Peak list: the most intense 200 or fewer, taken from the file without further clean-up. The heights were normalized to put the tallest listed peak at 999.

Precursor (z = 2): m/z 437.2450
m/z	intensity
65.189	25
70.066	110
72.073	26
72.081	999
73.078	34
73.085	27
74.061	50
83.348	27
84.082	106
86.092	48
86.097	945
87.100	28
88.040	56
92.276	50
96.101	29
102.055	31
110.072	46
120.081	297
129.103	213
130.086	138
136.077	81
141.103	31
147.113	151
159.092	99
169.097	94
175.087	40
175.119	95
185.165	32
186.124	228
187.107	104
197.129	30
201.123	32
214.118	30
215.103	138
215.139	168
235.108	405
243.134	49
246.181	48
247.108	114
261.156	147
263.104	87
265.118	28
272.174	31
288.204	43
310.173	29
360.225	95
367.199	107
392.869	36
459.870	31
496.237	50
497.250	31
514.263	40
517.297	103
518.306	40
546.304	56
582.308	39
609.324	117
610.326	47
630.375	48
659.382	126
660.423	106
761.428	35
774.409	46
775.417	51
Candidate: VDLWVNK
Assignment confidence: very high, 99%
Also possible: nothing close
Mods: none
Calculated mass: 872.4756 Da
Mass error: -0.2 ppm
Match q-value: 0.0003
Observed mass: 872.475 Da
Peak labels: {"72.081": "imm(V)", "73.085": "imm(V) iso1", "84.082": "imm(K-NH3)", "86.097": "imm(L/I)", "87.100": "imm(L/I) iso1", "88.040": "imm(D)", "129.103": "y1-H2O", "130.086": "y1-NH3", "147.113": "y1", "159.092": "imm(W)", "186.124": "internal VN-CO", "187.107": "a2", "214.118": "internal VN", "215.103": "b2", "261.156": "y2", "310.173": "b3-H2O", "360.225": "y3", "514.263": "b4", "546.304": "y4", "659.382": "y5", "774.409": "y6"}

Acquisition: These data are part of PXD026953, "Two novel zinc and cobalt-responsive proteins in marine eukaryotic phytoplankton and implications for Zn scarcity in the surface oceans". The sample: organism: Thalassiosira pseudonana; strain: CCMP1335; material: whole cells; treatment: zinc added (no cobalt); time: log phase; medium: EDTA-buffered trace metal seawater medium. The protein sample was treated with trypsin for digestion. Instrument for these spectra: Q Exactive.